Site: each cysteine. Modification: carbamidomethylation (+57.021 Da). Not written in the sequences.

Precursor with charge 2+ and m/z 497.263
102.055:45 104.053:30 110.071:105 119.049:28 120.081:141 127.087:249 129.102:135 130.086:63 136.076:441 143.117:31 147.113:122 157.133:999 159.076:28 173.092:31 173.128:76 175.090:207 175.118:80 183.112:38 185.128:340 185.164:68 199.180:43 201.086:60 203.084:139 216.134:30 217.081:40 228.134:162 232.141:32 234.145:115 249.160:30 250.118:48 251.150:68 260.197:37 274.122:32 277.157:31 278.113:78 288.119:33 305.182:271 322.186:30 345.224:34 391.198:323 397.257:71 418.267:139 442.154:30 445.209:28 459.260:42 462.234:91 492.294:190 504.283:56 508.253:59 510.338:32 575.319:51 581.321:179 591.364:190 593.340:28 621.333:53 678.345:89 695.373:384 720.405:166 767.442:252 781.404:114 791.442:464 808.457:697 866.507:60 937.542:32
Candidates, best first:
* AMAEVFIGR (99%)
PTMs: none
Matched intensity: 21%
Bonds covered: 7 of 8
Precursor neutral mass: 992.511 Da
Order taken from the database: A1-M2
Identified fragments: 791.442 y7, 175.090 a2, 591.364 y5, 492.294 y4, 720.405 y6, 120.081 imm(F), 203.084 b2, 175.118 y1, 102.055 imm(E), 345.224 y3, 274.122 b3, 232.141 y2, 104.053 imm(M)

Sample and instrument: Proteins were cut into peptides with trypsin. Fragment peaks have been charge-reduced to 1+ wherever their charge could be determined.